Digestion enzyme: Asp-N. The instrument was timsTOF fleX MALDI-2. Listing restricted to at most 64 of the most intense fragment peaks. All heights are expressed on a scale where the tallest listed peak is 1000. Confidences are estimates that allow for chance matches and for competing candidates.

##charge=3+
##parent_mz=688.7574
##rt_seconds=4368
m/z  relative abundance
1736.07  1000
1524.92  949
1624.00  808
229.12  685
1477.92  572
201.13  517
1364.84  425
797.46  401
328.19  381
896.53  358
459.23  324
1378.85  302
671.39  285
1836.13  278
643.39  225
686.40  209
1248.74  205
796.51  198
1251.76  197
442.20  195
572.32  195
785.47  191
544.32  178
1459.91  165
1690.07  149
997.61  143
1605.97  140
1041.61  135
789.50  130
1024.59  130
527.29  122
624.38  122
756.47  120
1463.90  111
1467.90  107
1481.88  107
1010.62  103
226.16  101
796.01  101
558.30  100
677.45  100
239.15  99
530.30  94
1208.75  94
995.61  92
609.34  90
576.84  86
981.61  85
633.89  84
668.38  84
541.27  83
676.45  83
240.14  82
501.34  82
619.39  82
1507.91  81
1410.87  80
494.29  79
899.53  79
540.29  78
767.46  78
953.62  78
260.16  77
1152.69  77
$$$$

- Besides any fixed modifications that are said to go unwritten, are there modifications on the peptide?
  No modification to report.

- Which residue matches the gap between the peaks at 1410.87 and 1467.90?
  Gap: 57.03 | Match: glycine (G) | Residue mass: 57.02

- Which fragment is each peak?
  {"260.16": "y2 +LQ", "501.34": "y4 +KL", "953.62": "y8", "1410.87": "y12", "1467.90": "y13 +G", "1524.92": "y14 +G", "1624.00": "y15 +V", "1836.13": "y17 +VL", "229.12": "b2 +DL", "328.19": "b3 +V", "1507.91": "y14-NH3", "1605.97": "y15-H2O", "201.13": "a2"}

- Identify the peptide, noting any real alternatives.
  DLVLVGGSTRIPKVQKLLQ
Confidence: probable
Other candidates: DIVLVGGSTRIPKVQKLLQ - outside chance
I/L variants: identical fragment masses.

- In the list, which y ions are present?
  y2, y4, y8, y12, y13, y14, y15 and y17.

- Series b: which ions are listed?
  b2 and b3.